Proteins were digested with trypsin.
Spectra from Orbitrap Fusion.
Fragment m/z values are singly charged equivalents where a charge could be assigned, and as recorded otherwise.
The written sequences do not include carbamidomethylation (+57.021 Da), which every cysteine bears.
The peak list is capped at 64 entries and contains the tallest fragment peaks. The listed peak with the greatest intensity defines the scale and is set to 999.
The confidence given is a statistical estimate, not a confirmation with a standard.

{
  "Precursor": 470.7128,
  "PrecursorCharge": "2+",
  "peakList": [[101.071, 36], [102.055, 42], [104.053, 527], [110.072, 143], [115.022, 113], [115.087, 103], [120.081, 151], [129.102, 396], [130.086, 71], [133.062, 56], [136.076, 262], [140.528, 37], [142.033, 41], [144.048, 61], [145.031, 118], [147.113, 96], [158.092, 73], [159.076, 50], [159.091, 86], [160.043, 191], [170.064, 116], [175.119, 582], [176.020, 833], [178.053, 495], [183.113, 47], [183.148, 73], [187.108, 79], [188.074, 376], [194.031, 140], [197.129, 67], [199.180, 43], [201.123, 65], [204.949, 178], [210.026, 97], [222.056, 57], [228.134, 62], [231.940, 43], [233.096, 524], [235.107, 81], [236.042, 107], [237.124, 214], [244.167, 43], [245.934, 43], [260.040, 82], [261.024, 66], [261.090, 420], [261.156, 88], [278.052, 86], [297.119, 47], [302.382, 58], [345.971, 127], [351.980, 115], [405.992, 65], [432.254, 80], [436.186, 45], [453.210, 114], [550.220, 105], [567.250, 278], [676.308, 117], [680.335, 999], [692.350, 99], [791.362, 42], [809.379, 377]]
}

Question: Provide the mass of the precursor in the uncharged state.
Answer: It is 939.411 Da, since (m/z − 1.00728) × 2 gives that value.

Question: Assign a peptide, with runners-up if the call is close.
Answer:
  MELNYDR | near certain

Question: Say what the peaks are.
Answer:
102.055	immonium E
104.053	immonium M
136.076	immonium Y
158.092	y1-NH3
175.119	y1
228.134	int(LN)
233.096	a2
261.090	b2
436.186	y3-NH3
453.210	y3
550.220	y4-NH3
567.250	y4
680.335	y5
791.362	y6-H2O
809.379	y6